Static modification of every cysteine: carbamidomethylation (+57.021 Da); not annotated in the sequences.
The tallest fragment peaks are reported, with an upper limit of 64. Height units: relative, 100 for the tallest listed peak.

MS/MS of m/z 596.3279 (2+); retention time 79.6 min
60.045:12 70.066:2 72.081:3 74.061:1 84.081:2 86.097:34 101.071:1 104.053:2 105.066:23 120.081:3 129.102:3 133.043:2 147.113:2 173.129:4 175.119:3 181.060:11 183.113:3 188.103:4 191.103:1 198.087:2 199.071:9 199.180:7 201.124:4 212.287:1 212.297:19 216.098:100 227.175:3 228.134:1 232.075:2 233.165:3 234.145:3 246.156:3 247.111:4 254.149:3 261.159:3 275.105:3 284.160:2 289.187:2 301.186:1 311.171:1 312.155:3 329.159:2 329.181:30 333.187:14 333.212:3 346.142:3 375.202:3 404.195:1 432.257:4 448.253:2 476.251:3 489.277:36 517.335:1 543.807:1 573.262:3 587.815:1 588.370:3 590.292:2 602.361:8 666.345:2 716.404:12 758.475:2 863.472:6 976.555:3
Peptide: SQLFNLGVSAR (very high, 99%)
PTMs: none; Monoisotopic mass: 1190.6408 Da; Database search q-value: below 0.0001; Protein's organism: Cryptococcus neoformans
Identified fragments: 60.045 a1, 72.081 imm V, 86.097 imm L/I, 101.071 imm Q, 120.081 imm F, 175.119 y1, 188.103 a2, 198.087 b2-H2O, 199.071 b2-NH3, 216.098 b2, 228.134 internal-NL, 233.165 internal-LF-CO, 246.156 y2, 261.159 internal-LF, 301.186 a3, 311.171 b3-H2O, 312.155 b3-NH3, 329.181 b3, 333.187 y3, 375.202 internal-LFN, 432.257 y4, 448.253 a4, 476.251 b4, 489.277 y5, 543.807 y10-H2O 2+, 573.262 b5-NH3, 587.815 p-NH3 2+, 590.292 b5, 602.361 y6, 716.404 y7, 863.472 y8, 976.555 y9
Further peaks fit a co-eluting peptide: LSACGIAAIVSK (2+), giving 147.113 y1, 201.124 b2, 234.145 y2, 333.212 y3, 517.335 y5, 588.370 y6, 758.475 y8

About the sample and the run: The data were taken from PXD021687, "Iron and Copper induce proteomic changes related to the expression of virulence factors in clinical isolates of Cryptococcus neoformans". Taxon: Cryptococcus neoformans VNI. Sample details: strain: clinical isolate 2807 (VNI); material: cytoplasmic protein extract of yeast cells; medium: minimal medium. Protease for the digest: trypsin. What were the spectra measured on? Q Exactive HF.